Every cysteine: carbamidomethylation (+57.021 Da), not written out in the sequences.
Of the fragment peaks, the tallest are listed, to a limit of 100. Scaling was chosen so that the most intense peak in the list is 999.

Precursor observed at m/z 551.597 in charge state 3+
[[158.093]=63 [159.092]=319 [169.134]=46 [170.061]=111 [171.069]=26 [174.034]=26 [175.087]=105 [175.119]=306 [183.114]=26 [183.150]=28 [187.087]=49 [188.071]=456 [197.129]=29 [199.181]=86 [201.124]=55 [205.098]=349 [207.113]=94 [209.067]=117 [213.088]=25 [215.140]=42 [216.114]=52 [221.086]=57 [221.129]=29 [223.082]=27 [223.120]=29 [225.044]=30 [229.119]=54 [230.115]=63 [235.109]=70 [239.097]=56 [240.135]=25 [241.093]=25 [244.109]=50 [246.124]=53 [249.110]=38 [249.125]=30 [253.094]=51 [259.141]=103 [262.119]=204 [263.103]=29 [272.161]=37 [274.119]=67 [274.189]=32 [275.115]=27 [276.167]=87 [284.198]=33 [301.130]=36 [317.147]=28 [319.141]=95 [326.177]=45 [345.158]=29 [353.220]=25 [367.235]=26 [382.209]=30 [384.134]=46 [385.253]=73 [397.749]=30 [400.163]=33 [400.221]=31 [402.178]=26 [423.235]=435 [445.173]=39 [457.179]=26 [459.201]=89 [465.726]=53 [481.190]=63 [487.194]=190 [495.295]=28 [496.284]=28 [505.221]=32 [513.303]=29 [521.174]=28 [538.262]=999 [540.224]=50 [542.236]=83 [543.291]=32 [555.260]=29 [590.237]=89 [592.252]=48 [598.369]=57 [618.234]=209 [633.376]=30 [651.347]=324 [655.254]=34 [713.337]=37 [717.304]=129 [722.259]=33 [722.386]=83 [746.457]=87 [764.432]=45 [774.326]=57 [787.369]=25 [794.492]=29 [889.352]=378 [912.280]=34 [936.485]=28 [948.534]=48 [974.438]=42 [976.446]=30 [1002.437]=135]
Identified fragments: 158.093: y1-NH3 | 175.119: y1 | 201.124: int. DL-CO | 207.113: a2 | 221.129: int. FT-CO | 229.119: int. DL | 235.109: b2 | 249.125: int. FT | 253.094: int. DH | 259.141: y2-NH3 | 263.103: int. FD | 276.167: y2 | 326.177: y5^2 | 384.134: int. DHM | 400.163: int. FDH | 423.235: y3 | 459.201: a4 | 487.194: b4 | 538.262: y4 | 590.237: a5 | 618.234: b5 | 651.347: y5 | 717.304: b6 | 764.432: y6 | 774.326: b7 | 889.352: b8 | 936.485: y8 | 974.438: a9 | 1002.437: b9
Sequence: SFDHMVGDLIDFTR (confidence 99%)
Mods: none
Chemical formula: C73H109N19O23S
Monoisotopic mass: 1651.7664 Da
Intensity explained: 50%
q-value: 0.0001
Taxon: Chlamydomonas reinhardtii

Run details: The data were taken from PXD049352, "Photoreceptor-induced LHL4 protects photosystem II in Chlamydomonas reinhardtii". The origin of the sample is Chlamydomonas reinhardtii. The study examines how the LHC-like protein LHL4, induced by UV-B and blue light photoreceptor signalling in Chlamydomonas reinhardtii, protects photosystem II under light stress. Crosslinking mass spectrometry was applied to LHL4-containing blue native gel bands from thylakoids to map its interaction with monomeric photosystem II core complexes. Enzyme: trypsin. Instrument = Orbitrap Exploris 480.